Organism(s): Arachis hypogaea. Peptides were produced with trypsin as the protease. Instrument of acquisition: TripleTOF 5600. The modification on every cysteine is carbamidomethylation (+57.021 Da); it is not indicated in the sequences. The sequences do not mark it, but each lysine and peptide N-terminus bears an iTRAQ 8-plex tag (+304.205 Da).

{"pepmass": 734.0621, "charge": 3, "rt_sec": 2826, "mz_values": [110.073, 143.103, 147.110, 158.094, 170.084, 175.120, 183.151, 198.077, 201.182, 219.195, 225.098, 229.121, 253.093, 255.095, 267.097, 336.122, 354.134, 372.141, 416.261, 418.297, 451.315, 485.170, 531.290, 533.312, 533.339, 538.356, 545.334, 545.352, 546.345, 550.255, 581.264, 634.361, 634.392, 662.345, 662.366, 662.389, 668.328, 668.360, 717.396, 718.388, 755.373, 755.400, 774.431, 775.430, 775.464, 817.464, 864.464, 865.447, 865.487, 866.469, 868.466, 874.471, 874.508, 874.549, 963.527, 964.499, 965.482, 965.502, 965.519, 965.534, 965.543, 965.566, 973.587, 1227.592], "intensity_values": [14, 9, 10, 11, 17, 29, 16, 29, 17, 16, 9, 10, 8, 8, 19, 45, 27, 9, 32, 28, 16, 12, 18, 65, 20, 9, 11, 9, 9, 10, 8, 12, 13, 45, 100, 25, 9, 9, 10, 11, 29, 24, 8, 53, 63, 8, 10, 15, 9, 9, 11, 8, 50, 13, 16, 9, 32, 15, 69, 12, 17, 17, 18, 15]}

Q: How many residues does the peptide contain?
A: Residue count: 16.

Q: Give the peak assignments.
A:
y1 +R 175.120
y3 +QL 416.261
y4 +D 531.290
y5 +H 668.360
y6 +S 755.373
y7 +L 868.466
y8 +P 965.519
y10 +FD 1227.592
b1 +L 418.297
b3 +DE 662.366
b4 +I 775.464
b5 +V 874.508
b6 +V 973.587
y1-NH3 158.094
a3 634.361
immonium H 110.073

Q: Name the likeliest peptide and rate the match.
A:
  LDEIVVFDPLSHDQLR (almost certain)

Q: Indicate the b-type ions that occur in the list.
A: b1, b3, b4, b5 and b6.